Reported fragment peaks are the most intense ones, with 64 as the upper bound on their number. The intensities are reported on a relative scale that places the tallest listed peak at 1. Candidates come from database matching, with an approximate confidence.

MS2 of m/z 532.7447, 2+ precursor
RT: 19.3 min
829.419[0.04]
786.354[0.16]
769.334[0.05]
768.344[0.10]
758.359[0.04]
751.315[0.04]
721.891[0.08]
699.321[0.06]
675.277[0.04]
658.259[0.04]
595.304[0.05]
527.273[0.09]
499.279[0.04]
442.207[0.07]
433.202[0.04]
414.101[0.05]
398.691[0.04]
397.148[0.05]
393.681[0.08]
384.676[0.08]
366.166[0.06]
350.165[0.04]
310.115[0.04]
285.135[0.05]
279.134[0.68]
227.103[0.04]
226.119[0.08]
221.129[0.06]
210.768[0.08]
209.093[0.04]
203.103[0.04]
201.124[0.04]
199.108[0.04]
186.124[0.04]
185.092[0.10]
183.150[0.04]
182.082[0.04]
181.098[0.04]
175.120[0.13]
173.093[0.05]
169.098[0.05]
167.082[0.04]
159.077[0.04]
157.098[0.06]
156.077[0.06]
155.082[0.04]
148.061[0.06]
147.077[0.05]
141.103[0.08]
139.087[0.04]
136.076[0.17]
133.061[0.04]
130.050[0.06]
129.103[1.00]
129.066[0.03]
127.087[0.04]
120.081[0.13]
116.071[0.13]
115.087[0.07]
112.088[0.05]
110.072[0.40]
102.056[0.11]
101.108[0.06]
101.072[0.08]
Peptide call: KNFHGDSPY 0.99
Formula: C48H65N13O15
Mass error: +2.4 ppm
Explained intensity: 49%
Observed mass: 1063.475 Da
Residues the ladder does not order: K1-F3, G5-D6
Identified fragments:
182.082,y1
279.134,y2
366.166,y3
675.277,y6
527.273,b4
699.321,b6
350.165,b6^2+
786.354,b7
393.681,b7^2+
442.207,b8^2+
226.119,b2-NH3
768.344,b7-H2O
769.334,b7-NH3
384.676,b7-H2O^2+
433.202,b8-H2O^2+
101.108,a1
499.279,a4
758.359,a7
157.098,SP-CO internal
167.082,SP-H2O internal
185.092,SP internal
285.135,FH internal
310.115,HGD internal
397.148,HGDS internal
110.072,imm. H
120.081,imm. F
136.076,imm. Y

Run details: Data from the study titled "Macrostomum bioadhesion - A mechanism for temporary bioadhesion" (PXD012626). The sample material stems from Macrostomum lignano. The sample: strain: DV1; material: tail tissue; extract: deglycosylated. The sample was digested using Lys-N. Run on Q Exactive, fragmented with HCD.